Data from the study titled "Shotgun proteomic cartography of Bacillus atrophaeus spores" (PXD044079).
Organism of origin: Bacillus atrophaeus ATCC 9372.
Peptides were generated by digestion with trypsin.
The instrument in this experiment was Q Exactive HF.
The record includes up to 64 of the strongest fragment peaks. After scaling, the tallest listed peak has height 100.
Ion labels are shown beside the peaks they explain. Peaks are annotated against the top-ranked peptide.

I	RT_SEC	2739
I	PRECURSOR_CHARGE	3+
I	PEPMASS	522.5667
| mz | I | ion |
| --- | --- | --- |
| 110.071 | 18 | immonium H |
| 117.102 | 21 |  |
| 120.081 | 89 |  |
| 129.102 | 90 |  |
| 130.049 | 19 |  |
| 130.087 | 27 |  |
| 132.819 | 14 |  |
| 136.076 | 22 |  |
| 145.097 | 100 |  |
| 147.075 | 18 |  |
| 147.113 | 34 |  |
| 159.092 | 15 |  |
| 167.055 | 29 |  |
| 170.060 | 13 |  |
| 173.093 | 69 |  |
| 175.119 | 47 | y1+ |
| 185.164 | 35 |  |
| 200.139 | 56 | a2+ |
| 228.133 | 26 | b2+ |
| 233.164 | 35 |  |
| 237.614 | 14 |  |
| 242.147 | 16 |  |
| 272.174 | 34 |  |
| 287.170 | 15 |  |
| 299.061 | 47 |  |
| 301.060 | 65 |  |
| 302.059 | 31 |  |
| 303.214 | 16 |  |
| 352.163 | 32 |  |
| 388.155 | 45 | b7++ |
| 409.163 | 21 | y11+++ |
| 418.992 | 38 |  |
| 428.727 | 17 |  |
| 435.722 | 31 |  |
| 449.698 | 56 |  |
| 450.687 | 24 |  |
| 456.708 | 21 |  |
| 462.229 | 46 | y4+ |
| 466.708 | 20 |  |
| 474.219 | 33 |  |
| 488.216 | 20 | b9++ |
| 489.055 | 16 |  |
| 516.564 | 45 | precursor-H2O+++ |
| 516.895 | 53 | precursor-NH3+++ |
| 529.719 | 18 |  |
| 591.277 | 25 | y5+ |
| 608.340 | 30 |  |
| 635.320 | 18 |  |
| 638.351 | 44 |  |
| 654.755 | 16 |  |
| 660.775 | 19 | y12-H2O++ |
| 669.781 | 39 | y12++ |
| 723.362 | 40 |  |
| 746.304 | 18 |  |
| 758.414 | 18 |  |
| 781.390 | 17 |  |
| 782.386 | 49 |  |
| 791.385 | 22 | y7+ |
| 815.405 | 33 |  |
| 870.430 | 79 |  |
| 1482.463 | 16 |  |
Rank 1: NIIHGSDSLESAER with a calcium ion in place of two protons (+37.947 Da); the site is not settled [about even, 40%]